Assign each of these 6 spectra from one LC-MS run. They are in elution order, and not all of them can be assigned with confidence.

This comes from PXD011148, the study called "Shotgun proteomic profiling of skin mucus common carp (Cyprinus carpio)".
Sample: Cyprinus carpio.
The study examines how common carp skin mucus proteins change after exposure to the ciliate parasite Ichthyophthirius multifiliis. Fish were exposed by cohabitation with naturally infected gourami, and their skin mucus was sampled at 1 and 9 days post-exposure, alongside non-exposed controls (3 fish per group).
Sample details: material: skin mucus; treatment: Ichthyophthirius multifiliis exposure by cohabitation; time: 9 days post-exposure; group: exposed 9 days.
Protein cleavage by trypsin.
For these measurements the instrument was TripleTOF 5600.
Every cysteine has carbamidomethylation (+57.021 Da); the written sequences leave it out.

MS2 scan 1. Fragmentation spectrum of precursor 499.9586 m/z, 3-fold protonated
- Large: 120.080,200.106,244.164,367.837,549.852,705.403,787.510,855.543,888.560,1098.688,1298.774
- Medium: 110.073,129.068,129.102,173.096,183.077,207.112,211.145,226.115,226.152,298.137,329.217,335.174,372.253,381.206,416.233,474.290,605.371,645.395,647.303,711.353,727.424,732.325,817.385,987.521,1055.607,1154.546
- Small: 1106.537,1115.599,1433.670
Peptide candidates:
1. AQAEPLTSSLKKPK (high, 90%)
Monoisotopic mass: 1496.8562 Da
Bonds covered: 6 of 13
What each peak is: 244.164: y_2+ | 372.253: y_3+ | 787.510: y_7+ | 888.560: y_8+ | 1098.688: y_10+ | 549.852: y_10++ | 1298.774: y_12+ | 200.106: b_2+ | 129.102: y_1-H2O+ | 605.371: y_11-H2O++ | 705.403: y_13-NH3++ | 183.077: b_2-NH3+ | 211.145: internal PL | 329.217: internal SLK

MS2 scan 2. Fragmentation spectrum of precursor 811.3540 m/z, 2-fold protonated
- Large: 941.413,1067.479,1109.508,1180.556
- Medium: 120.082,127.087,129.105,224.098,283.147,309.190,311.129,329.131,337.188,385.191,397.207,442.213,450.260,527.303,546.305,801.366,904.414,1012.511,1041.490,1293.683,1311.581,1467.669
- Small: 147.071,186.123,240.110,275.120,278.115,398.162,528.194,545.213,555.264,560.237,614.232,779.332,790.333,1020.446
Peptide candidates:
1. YFSDPASDENVSYK (high, 90%)
Monoisotopic mass: 1620.6944 Da
Bonds covered: 4 of 13
What each peak is: 397.207: y_3+ | 941.413: y_8+ | 1109.508: y_10+ | 555.264: y_10++ | 1311.581: y_12+ | 283.147: a_2+ | 120.082: F immonium

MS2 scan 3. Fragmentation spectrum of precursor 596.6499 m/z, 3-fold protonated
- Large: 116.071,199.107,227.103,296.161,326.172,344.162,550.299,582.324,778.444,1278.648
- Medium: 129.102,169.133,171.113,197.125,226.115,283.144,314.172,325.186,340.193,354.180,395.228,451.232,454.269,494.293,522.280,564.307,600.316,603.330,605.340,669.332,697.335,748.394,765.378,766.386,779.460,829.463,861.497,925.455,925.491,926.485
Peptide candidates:
1. GAKPEVPVM[+15.9949]PQGAPVPTP (high, 90%)
Monoisotopic mass: 1786.9288 Da
Bonds covered: 7 of 17
What each peak is: 116.071: y_1+ | 314.172: y_3+ | 582.324: b_6+ | 340.193: b_7++ | 778.444: b_8+ | 925.491: b_9+ | 1278.648: b_13+ | 199.107: y_2-H2O+ | 296.161: y_3-H2O+ | 395.228: y_4-H2O+ | 748.394: y_8-H2O+ | 564.307: b_6-H2O+ | 227.103: internal PE | 325.186: internal GAPV | 326.172: internal PEV | 344.162: internal PVM[+15.9949] | 354.180: internal PQGA | 451.232: internal PQGAP | 454.269: internal KPEV | 550.299: internal PQGAPV | 669.332: internal PEVPVM[+15.9949]

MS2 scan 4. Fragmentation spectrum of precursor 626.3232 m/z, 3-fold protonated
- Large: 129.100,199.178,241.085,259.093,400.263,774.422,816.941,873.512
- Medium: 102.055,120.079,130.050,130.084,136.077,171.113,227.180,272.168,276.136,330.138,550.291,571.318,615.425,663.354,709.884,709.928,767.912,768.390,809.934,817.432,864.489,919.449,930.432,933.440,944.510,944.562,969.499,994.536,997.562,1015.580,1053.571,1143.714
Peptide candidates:
1. [+42.0106]-SEAEFQKAAEEVKQLK (high, 90%)
Monoisotopic mass: 1875.9578 Da
Bonds covered: 7 of 15
What each peak is: 615.425: y_5+ | 873.512: y_7+ | 1015.580: y_9+ | 774.422: y_13++ | 809.934: y_14++ | 130.050: b_1+ | 259.093: b_2+ | 933.440: b_8+ | 130.084: y_1-NH3+ | 997.562: y_9-H2O+ | 241.085: b_2-H2O+ | 102.055: a_1+ | 120.079: F immonium

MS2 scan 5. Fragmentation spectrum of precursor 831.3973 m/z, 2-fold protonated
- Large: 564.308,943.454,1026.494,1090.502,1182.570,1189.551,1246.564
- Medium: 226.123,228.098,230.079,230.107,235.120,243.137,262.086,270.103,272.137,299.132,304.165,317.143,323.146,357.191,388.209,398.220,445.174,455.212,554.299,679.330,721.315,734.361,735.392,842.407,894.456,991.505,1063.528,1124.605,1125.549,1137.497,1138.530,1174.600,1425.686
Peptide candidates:
1. ATGSVGVM[+15.9949]TYDLFER (very high, 99%)
Monoisotopic mass: 1660.7767 Da
Bonds covered: 9 of 14
What each peak is: 304.165: y_2+ | 564.308: y_4+ | 679.330: y_5+ | 842.407: y_6+ | 943.454: y_7+ | 1090.502: y_8+ | 1189.551: y_9+ | 1246.564: y_10+ | 317.143: b_4+ | 1125.549: y_9-CH4SO+ | 1182.570: y_10-CH4SO+ | 1425.686: y_13-CH4SO+ | 299.132: b_4-H2O+ | 554.299: b_7-H2O+

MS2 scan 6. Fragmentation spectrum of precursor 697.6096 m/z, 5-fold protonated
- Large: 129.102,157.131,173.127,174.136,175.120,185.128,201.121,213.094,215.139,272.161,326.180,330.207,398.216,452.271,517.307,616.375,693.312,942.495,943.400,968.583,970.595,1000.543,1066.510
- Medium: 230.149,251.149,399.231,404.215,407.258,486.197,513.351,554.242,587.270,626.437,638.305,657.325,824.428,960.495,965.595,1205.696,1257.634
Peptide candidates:
1. TVAILTKPDLIDTGTEKSVLAIVHNEVIPLRK (low, 60%)
2. anything else (low, 40%)
What each peak is: 513.351: y_4+ | 626.437: y_5+ | 968.583: y_8+ | 201.121: b_2+ | 272.161: b_3+ | 129.102: y_1-H2O+ | 173.127: a_2+